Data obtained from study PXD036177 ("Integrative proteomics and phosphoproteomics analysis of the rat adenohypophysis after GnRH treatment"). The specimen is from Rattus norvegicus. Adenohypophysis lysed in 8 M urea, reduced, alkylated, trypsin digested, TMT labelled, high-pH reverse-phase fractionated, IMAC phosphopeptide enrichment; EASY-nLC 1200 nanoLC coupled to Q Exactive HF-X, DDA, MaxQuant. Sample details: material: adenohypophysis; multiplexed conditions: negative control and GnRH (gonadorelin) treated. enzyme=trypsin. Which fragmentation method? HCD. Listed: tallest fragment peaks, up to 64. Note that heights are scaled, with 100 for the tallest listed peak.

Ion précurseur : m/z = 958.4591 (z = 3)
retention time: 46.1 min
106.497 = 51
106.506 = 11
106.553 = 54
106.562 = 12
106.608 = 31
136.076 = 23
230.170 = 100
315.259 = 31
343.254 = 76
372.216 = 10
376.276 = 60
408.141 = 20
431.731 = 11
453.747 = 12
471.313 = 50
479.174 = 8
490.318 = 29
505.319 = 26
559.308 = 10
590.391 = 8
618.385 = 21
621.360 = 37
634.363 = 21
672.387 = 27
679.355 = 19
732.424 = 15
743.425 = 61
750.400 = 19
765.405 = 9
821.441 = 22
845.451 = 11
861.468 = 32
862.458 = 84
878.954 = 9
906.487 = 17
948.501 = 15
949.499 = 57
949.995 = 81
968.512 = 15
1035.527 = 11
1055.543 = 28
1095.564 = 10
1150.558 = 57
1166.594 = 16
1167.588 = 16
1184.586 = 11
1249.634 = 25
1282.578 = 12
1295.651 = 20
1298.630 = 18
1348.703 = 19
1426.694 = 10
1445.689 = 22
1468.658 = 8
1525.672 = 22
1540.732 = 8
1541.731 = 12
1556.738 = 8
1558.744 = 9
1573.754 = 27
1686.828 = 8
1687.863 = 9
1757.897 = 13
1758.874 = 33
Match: [+229.1629]-TNNIAYEDVVGGEDW[+31.9898]SPMEEK[+229.1629] (fairly high)
Modified residues: a TMT 6/10/11-plex tag on the N-terminus, dioxidation on W15 and a TMT 6/10/11-plex tag on K21
Precursor mass error: +2.6 ppm
Matched intensity: 44%
Backbone bonds with an ion: 16 of 20
Neutral mass: 2872.355 Da
Order taken from the database: T1-N3, G12-E13, D14-W15
What each peak is: 136.076 imm(Y); 230.170 intact tag; 376.276 y1; 408.141 internal-YED; 431.731 y5++; 505.319 y2; 559.308 b3; 634.363 y3; 672.387 b4; 743.425 b5; 765.405 y4; 862.458 y5; 906.487 b6; 949.499 y6; 1035.527 b7; 1150.558 b8; 1249.634 b9; 1282.578 y8; 1348.703 b10; 1445.689 b12-NH3; 1468.658 y10; 1525.672 y11; 1573.754 b13-H2O